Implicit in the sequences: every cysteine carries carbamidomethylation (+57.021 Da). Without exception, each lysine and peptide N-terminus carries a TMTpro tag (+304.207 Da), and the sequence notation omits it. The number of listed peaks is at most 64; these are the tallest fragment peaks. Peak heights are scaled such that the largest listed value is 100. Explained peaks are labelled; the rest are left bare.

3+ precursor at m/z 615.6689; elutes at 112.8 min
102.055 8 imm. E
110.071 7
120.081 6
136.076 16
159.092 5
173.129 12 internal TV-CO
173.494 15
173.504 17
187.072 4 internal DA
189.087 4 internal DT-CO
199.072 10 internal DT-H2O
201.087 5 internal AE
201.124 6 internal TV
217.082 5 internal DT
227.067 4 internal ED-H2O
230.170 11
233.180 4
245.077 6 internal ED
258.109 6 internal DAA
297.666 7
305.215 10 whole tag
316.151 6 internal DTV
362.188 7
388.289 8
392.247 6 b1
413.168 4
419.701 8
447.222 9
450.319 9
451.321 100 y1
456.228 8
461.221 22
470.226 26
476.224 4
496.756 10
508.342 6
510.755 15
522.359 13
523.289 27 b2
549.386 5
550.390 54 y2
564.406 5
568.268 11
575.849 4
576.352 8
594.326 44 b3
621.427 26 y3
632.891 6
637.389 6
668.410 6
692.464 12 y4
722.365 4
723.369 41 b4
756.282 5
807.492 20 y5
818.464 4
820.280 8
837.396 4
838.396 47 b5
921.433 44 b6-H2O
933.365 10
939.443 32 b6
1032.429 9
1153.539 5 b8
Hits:
1. SMAEDTVDAAVK | 0.99
Modifications: only the fixed ones
Theoretical neutral mass: 1843.9847 Da
Mass error: +0.1 ppm
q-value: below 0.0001
Source protein: Glycerol-3-phosphate dehydrogenase, mitochondrial (Gpd2, Q64521)
Protein positions: 442-453
Protein's organism: Mus musculus

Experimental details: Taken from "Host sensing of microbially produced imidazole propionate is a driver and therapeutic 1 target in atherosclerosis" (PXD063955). The sample comes from Mus musculus. Peptides were produced with trypsin as the protease. Spectra were recorded on Orbitrap Fusion using HCD fragmentation.